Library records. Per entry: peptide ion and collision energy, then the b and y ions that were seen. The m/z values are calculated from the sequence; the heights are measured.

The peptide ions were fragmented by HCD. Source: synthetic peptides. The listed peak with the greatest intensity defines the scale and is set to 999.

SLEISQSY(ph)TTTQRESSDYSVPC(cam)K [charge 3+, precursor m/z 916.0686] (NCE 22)
147.113 20 y1
201.123 160 b2
330.166 390 b3
404.196 410 y3
443.250 180 b4
530.282 60 b5
658.341 40 b6
728.330 60 y12^2
745.373 40 b7
753.360 40 y6
778.854 70 y13^2
829.378 80 y14^2
879.902 110 y15^2
988.402 30 b8
1001.417 220 y16^2
1044.933 500 y17^2
1108.962 190 y18^2
1152.478 999 y19^2
1172.005 50 b20^2
1209.020 360 y20^2
1273.541 200 y21^2

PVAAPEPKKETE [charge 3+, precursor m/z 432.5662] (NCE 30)
148.060 160 y1
197.128 260 b2
249.108 60 y2
268.166 180 b3
339.203 480 b4
366.200 559 y6^2
436.255 70 b5
479.248 999 y8^2
506.246 150 y4
514.767 260 y9^2
550.285 420 y10^2
565.298 80 b6
599.819 280 y11^2
634.341 90 y5
731.393 500 y6
860.436 20 y7
957.489 160 y8
1028.526 20 y9

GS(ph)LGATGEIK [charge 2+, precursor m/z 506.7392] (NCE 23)
147.113 100 y1
225.027 50 b2
260.197 200 y2
394.729 50 y8^2
395.133 20 b4
446.261 130 y4
547.309 270 y5
618.346 140 y6
675.367 999 y7
788.451 120 y8

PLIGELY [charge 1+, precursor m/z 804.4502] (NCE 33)
182.081 30 y1
211.144 999 b2
295.165 130 y2
324.228 270 b3
381.250 150 b4
481.229 20 y4
510.292 549 b5
594.313 60 y5
623.376 190 b6

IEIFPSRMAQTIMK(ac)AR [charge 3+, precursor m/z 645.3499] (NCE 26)
175.119 20 y1
243.134 569 b2
356.218 200 b3
503.286 20 b4
547.302 110 y4
587.308 10 b10^2
624.339 20 y10^2
660.386 50 y5
667.855 20 y11^2
716.382 999 y12^2
761.434 40 y6
789.916 709 y13^2
843.472 100 b7
846.458 909 y14^2
889.492 10 y7
910.979 200 y15^2